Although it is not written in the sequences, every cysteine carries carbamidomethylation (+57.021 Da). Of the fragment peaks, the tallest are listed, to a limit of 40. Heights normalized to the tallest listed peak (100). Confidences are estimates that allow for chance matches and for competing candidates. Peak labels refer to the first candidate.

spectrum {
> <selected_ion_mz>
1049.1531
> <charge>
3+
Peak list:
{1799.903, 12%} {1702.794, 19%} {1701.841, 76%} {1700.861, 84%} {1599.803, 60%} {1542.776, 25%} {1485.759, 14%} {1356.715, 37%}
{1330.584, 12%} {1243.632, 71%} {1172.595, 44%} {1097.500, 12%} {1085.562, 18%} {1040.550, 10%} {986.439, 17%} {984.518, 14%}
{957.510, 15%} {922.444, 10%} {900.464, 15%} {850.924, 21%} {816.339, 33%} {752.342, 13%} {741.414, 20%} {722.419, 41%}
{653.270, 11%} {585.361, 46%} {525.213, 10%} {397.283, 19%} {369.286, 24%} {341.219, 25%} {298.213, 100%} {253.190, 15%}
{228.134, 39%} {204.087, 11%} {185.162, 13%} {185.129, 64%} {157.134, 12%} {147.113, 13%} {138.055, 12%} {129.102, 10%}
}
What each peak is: y1 at 147.113, y4 at 525.213, y5 at 653.270, y6 at 816.339, y8 at 986.439, y11 at 1330.584, b2 at 228.134, b3 at 341.219, y1-H2O at 129.102, y6-CH4SO at 752.342, y8-CH4SO at 922.444
Call: LNLLDDGTLM[Oxidation]IQNTQETDQGIYQCM[Oxidation]AK
Chance of being right: 0.90
Theoretical neutral mass: 3144.4414 Da; Error: -1.2 ppm; Matched intensity: 17%; Cleavages seen: 8 of 26; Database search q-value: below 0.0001; Species: Homo sapiens; Measured neutral mass: 3144.437 Da; Order not fixed by the main ion series: L1-N2, L4-E16, T17-Q19, G20-I21, C24-A26

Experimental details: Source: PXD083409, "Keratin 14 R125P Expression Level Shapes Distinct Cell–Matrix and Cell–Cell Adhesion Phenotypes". The sample under study is from Homo sapiens. Conditions of this sample: material: integrin adhesion complexes from keratinocytes; time: 72 h culture; extract: DTBP-crosslinked integrin adhesion complex isolation, in-gel trypsin digestion. Proteolysis was carried out with trypsin. Tandem mass spectra were obtained on Q Exactive HF.